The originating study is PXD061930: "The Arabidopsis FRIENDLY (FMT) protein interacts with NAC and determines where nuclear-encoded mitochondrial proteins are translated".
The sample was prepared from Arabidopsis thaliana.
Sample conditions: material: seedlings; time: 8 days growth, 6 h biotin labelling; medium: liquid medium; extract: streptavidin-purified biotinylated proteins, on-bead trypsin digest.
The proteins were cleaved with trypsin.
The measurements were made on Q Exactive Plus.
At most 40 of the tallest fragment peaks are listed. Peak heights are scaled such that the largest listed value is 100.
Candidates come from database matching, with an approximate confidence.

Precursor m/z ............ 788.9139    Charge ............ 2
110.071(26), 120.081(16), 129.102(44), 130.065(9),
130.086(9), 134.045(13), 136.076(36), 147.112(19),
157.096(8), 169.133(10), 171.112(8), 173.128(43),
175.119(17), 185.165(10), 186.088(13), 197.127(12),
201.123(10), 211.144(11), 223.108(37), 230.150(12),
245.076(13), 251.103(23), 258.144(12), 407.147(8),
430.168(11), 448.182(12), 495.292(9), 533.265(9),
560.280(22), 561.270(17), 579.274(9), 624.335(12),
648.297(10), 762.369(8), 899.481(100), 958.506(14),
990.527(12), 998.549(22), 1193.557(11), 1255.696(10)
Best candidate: SYASGLVPQGIVEEK
P(correct): 90%
Modified residues: none
Formula: C70H113N17O24
Share of listed intensity explained: 58%
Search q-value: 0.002
Observed mass: 1575.813 Da
Assignments:
899.481: y8
129.102: y1-H2O
223.108: a2
136.076: immonium Y
251.103: b2
998.549: y9
147.112: y1
561.270: b6-H2O
186.088: internal QG
258.144: y2-H2O
448.182: b5-H2O
624.335: internal PQGIVE
197.127: internal VP
169.133: internal VP-CO
1255.696: y12
579.274: b6
130.086: y1-NH3
495.292: internal PQGIV
171.112: internal GL